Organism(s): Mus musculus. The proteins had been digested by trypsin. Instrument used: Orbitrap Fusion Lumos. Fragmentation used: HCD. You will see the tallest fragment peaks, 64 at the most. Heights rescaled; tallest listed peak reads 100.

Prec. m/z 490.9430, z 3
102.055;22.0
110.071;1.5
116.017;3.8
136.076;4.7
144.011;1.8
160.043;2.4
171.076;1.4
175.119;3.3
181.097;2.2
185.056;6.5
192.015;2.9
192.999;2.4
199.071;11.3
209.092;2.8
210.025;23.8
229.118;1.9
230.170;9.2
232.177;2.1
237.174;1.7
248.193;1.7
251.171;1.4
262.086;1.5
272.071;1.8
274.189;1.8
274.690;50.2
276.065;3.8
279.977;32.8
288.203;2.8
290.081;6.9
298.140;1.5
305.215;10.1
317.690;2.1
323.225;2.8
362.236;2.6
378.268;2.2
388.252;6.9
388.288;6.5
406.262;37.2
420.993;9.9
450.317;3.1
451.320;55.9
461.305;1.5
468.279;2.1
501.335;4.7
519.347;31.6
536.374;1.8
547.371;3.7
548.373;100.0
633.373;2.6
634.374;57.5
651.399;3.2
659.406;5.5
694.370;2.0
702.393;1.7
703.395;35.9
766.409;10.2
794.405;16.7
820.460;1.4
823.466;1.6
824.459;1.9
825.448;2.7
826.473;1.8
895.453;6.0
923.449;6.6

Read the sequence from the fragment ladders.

Charge 3+ and m/z 490.9430 put the neutral mass of the precursor at 1469.807 Da.

Start at 1.007 (a proton) and follow the b series from the N-terminus:
b1 406.262: +405.255 = T with the terminal +304.21
b2 519.347: +113.085 = L/I
b3 634.374: +115.027 = D
b4 794.405: +160.031 = C(+57.02)
b5 923.449: +129.044 = E
Step from the last b ion to MH+ less water: 529.35 = a gap that fits K(+304.21) + P (order open)

These singly charged ions give only part of the sequence: [TMTpro]-TLDC[Carbamidomethyl]E<529.35>. Mass does not tell L from I, so L stands for either.

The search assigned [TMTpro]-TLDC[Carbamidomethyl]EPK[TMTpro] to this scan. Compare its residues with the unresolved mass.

PK[TMTpro] accounts for the 529.35 gap (calc. 529.355).
Its calculated mass is 1469.805 Da, and the precursor gives 1469.807.

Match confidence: very strong
Marked peaks:
451.320 → y1
548.373 → y2
274.690 → y2^2
406.262 → b1
519.347 → b2
634.374 → b3
794.405 → b4
923.449 → b5
659.406 → y3-H2O
501.335 → b2-H2O
378.268 → a1
766.409 → a4
895.453 → a5
229.118 → internal-LD
262.086 → internal-C[Carbamidomethyl]E-CO
272.071 → internal-C[Carbamidomethyl]E-H2O
276.065 → internal-DC[Carbamidomethyl]
290.081 → internal-C[Carbamidomethyl]E
102.055 → imm(E)
305.215 → intact tag